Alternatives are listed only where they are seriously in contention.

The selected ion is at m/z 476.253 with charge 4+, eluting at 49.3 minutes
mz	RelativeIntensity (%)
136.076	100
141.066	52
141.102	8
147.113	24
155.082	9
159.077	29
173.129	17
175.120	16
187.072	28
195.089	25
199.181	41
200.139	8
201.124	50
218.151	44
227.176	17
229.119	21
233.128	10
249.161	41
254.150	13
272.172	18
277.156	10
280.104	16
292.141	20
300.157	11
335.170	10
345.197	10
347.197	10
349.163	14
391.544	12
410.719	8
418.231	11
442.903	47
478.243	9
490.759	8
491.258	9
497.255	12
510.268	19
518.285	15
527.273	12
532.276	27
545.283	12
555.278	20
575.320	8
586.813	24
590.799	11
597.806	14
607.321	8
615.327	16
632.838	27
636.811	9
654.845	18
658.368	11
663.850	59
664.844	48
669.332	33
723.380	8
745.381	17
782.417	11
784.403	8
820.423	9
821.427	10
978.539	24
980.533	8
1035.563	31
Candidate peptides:
* ADIIYPGHGPVIHNAEAK - 99%
Mods: none
Molecular formula: C86H132N24O25
Monoisotopic mass: 1900.9795 Da
Intensity explained: 68%
Cleavages seen: 15 of 17
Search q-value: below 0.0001
Protein: Endoribonuclease LACTB2 (LACTB2, Q53H82)
Protein positions: 192-209
Precursor neutral mass: 1900.983 Da
Order not shown by the fragments: A1-D2, P10-V11
Peak identities:
147.113 → y1
218.151 → y2
347.197 → y3
418.231 → y4
532.276 → y5
669.332 → y6
335.170 → y6²⁺
782.417 → y7
978.539 → y9
1035.563 → y10
518.285 → y10²⁺
586.813 → y11²⁺
391.544 → y11³⁺
615.327 → y12²⁺
663.850 → y13²⁺
442.903 → y13³⁺
745.381 → y14²⁺
497.255 → y14³⁺
187.072 → b2
300.157 → b3
200.139 → y2-H2O
201.124 → y2-NH3
654.845 → y13-H2O²⁺
159.077 → a2
155.082 → internal PG
195.089 → internal GH
199.181 → internal II-CO
227.176 → internal II
229.119 → internal DI
249.161 → internal IY-CO
254.150 → internal GPV
277.156 → internal IY
292.141 → internal PGH
349.163 → internal PGHG
545.283 → internal PGHGPV
136.076 → Y immonium

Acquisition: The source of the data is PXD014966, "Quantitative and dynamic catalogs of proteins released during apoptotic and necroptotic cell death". Derived from Homo sapiens. Sample conditions: time: 7 h; method: label-free. Proteolytic enzyme: trypsin. Fragmentation used: HCD.